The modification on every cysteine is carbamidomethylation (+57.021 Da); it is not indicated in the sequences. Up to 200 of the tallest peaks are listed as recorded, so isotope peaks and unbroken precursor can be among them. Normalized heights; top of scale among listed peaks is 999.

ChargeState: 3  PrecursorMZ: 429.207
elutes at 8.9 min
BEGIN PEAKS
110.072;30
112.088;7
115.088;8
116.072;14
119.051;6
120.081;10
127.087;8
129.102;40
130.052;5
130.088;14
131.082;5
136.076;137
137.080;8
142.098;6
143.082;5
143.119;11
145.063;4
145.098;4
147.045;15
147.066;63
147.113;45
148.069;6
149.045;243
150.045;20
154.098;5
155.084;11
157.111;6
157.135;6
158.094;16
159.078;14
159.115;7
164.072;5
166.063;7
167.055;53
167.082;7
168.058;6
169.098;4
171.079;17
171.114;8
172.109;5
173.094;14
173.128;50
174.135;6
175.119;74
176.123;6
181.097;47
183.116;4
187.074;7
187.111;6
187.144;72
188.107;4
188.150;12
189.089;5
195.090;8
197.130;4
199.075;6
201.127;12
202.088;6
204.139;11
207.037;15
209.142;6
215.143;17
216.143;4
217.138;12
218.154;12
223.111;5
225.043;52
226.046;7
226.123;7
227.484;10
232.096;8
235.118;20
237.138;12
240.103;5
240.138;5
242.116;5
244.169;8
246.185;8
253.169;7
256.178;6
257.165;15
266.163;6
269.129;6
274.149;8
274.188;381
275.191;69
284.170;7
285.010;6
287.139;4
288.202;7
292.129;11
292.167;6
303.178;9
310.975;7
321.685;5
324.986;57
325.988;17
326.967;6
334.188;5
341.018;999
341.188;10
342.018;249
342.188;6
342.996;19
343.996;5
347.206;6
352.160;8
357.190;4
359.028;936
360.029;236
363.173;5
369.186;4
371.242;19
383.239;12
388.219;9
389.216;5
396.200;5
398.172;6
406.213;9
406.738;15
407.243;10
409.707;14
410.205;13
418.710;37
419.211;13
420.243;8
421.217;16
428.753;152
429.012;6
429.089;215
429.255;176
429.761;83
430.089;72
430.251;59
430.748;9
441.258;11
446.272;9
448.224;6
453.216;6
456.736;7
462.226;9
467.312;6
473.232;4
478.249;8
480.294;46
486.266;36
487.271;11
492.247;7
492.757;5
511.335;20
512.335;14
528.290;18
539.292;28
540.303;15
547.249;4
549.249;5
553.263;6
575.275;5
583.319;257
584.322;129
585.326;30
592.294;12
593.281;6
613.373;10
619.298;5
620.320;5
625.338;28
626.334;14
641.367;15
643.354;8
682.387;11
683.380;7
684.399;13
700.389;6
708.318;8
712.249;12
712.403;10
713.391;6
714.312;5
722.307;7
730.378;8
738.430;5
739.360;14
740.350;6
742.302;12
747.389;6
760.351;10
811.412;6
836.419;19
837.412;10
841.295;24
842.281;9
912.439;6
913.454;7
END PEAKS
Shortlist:
1) YQASPFNHGHK [probable]
Formula: C58H80N18O16
Matched intensity: 7%
Stretches of unproven order: Y1-Q2
Labelled peaks: immonium H at 110.072; immonium F at 120.081; y1-H2O at 129.102; y1-NH3 at 130.088; immonium Y at 136.076; immonium Y M+1 at 137.080; y1 at 147.113; y2-H2O at 266.163; y2 at 284.170; b2 at 292.129; y3 at 341.188; y7^2+ at 418.710; y7^2+ M+1 at 419.211; y8-H2O^2+ at 453.216; y8^2+ at 462.226; y4 at 478.249; b5 at 547.249; y10-NH3^2+ at 553.263; y5-NH3 at 575.275; y5 at 592.294; y6 at 739.360; y7 at 836.419

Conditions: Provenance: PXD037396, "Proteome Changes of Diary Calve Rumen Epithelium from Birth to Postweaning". Sample source (organism): Bos taurus. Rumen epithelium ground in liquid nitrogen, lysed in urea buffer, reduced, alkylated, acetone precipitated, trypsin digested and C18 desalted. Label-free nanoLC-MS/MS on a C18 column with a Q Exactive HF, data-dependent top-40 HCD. The sample: strain: Holstein; material: rumen epithelium. Digest: trypsin. Instrument: Q Exactive HF, HCD.